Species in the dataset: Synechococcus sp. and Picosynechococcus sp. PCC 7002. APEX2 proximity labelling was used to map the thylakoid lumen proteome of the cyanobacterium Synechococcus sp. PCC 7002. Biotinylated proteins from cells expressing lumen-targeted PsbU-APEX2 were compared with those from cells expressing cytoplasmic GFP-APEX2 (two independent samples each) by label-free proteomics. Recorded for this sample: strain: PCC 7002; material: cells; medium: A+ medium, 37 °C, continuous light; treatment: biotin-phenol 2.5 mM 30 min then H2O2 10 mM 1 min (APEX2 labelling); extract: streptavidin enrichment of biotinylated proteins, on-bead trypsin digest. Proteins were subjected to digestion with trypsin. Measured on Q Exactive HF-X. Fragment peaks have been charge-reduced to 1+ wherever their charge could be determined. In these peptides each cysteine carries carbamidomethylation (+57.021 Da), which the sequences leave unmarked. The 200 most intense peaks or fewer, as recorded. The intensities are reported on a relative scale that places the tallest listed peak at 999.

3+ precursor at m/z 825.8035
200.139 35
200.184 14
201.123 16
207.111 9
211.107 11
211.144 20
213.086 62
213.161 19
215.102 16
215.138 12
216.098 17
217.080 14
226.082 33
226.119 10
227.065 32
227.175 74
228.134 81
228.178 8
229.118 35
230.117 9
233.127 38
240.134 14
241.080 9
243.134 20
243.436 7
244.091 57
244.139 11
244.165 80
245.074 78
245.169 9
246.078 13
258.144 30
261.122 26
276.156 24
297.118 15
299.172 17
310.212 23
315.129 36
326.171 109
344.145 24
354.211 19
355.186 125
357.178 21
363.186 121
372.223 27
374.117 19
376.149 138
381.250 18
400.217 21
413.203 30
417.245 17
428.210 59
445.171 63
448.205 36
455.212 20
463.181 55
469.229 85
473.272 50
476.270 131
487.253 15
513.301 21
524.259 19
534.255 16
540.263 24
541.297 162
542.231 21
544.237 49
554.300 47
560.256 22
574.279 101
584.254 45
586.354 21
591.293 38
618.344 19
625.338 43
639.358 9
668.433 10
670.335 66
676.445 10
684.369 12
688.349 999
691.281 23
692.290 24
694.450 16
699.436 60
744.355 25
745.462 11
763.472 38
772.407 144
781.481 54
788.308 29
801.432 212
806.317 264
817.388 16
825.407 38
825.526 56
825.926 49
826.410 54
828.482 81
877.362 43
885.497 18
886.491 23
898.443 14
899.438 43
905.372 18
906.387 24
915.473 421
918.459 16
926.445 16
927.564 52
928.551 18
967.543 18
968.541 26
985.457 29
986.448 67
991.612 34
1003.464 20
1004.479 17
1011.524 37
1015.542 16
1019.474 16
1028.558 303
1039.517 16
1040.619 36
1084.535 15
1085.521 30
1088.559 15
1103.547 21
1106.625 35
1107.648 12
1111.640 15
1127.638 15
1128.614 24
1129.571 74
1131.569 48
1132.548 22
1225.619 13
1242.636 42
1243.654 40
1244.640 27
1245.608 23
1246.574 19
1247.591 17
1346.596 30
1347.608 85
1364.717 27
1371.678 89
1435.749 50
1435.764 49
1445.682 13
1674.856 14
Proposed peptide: IPVIASLSPLDEEALVEILTQPK
Probability: 90%
Chemical formula: C113H191N25O36
Calculated monoisotopic mass: 2474.3884 Da
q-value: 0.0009
Source protein: ATP-dependent Clp protease ATP-binding subunit ClpX (clpX, B1XN45)
Location: 327-349
Neutral mass: 2474.389 Da
Matched peaks: 211.144 b2, 228.134 y4-18^2, 244.165 y2, 245.169 y2+i, 310.212 b3, 354.211 y3-18, 372.223 y3, 473.272 y4, 586.354 y5, 676.445 b7-18, 694.450 b7, 699.436 y6, 763.472 b8-18, 781.481 b8, 828.482 y7, 991.612 b10, 1040.619 y9, 1106.625 b11, 1364.717 b13, 1435.764 b14